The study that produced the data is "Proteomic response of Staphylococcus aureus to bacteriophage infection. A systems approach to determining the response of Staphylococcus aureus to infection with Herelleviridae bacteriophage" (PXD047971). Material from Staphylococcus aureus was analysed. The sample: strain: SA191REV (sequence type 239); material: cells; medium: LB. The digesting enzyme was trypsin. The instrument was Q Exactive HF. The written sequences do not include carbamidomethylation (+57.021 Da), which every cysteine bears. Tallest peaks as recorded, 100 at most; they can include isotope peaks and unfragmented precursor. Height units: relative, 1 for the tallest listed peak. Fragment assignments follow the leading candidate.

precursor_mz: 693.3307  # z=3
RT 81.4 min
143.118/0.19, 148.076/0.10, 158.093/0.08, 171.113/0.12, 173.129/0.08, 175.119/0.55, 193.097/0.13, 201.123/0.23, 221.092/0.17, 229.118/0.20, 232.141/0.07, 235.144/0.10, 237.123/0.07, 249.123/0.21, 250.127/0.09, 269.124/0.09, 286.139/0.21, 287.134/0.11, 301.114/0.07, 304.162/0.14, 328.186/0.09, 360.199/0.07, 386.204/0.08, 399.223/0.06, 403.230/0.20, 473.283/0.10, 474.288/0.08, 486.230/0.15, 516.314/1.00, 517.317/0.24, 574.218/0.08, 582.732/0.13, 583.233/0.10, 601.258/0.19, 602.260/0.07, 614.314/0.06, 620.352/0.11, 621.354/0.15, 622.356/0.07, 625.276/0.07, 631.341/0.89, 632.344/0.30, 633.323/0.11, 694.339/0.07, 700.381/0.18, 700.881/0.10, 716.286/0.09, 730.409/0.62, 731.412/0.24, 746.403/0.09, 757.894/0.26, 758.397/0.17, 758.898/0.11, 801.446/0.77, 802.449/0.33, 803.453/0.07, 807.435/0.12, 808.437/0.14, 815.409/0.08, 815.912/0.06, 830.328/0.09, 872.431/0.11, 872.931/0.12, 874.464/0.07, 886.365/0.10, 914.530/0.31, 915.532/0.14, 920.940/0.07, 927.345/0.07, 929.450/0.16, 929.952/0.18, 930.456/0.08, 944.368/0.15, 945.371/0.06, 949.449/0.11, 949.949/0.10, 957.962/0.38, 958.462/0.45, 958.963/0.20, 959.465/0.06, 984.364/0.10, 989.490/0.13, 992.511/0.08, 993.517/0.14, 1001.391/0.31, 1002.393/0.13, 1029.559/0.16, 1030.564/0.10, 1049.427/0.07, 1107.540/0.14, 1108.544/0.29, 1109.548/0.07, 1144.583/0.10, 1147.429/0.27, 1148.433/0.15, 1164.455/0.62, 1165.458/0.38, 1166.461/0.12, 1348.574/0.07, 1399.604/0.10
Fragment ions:
y1	175.119
y2	304.162
y3	403.230
y4	516.314
y5	631.341
y6	730.409
y7	801.446
y8	914.530
y9	1029.559
y10	1144.583
y12^2	700.381
y13^2	757.894
y14^2	815.409
y15^2	872.431
y16^2	929.450
y17^2	957.962
b2	221.092
b9	1049.427
b10	1164.455
b10^2	582.732
b12	1348.574
y1-17	158.093
y2-17	287.134
y3-17	386.204
y5-17	614.314
y16-17^2	920.940
y17-17^2	949.449
b10-17	1147.429
b10-17^2	574.218
a2	193.097
internal-AV-28	143.118
internal-AV	171.113
internal-DI-28	201.123
internal-DI	229.118
internal-AVD	286.139
internal-VDL	328.186
internal-DIAV	399.223
internal-DDRV	486.230
y4 iso1	517.317
b10^2 iso1	583.233
y5 iso1	632.344
y12^2 iso1	700.881
y6 iso1	731.412
y13^2 iso1	758.397
y13^2 iso2	758.898
y7 iso1	802.449
y7 iso2	803.453
y14^2 iso1	815.912
y15^2 iso1	872.931
y8 iso1	915.532
y16^2 iso1	929.952
y16^2 iso2	930.456
y17-17^2 iso1	949.949
y17^2 iso1	958.462
y17^2 iso2	958.963
y17^2 iso3	959.465
y9 iso1	1030.564
b10-17 iso1	1148.433
b10 iso1	1165.458
b10 iso2	1166.461
Candidate: YGNNDDRVDDIAVDLVER
Conf.: very strong
Formula: C86H136N26O34; Monoisotopic mass: 2076.9712 Da; Share of listed intensity explained: 75%; Backbone bonds with an ion: 16 of 17; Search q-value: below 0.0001; Taxon: Staphylococcus aureus; Measured neutral mass: 2076.970 Da; Order taken from the database: R7-V8